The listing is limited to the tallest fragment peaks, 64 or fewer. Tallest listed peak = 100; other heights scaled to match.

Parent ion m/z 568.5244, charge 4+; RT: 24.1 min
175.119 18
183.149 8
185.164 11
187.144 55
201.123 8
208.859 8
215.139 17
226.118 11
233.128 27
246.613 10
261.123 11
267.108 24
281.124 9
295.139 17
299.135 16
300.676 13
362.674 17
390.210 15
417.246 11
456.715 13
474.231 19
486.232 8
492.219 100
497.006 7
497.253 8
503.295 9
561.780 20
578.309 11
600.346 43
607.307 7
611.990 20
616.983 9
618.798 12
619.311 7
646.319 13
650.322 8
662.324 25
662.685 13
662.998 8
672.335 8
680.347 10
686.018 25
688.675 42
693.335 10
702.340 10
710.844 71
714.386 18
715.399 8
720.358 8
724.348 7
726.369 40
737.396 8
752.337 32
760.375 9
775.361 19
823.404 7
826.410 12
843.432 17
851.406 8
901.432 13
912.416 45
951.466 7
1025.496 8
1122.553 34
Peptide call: HEPQPYVPSNPIHENDIER
ID confidence: 0.99
PTMs: none | Formula: C99H147N29O33 | Calculated mass: 2270.0716 Da | Matched intensity: 54% | Bond coverage: 14 of 18 | Precursor neutral mass: 2270.068 Da | Order taken from the database: H1-E2, P3-Q4, N15-D16, I17-E18
Assignments:
y1	175.119
y3	417.246
y5	646.319
y6	775.361
y7	912.416
y7²⁺	456.715
y8	1025.496
y9	1122.553
y9²⁺	561.780
y10²⁺	618.798
y11²⁺	662.324
y12²⁺	710.844
y12³⁺	474.231
y13²⁺	760.375
b2	267.108
b4	492.219
b4²⁺	246.613
b5²⁺	295.139
b6	752.337
b7	851.406
b12²⁺	680.347
y12-NH3²⁺	702.340
a7	823.404
int. PQ	226.118
int. PY-CO	233.128
int. PY	261.123
int. PSN-H2O	281.124
int. PSN	299.135
int. PQPY	486.232

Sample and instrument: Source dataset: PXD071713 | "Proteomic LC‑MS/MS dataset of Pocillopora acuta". The origin of the sample is Pocillopora acuta. Sample conditions: material: whole larvae (pool of 10); time: planula larva. The enzyme used for digestion was trypsin. Run on Q Exactive HF, fragmented with HCD.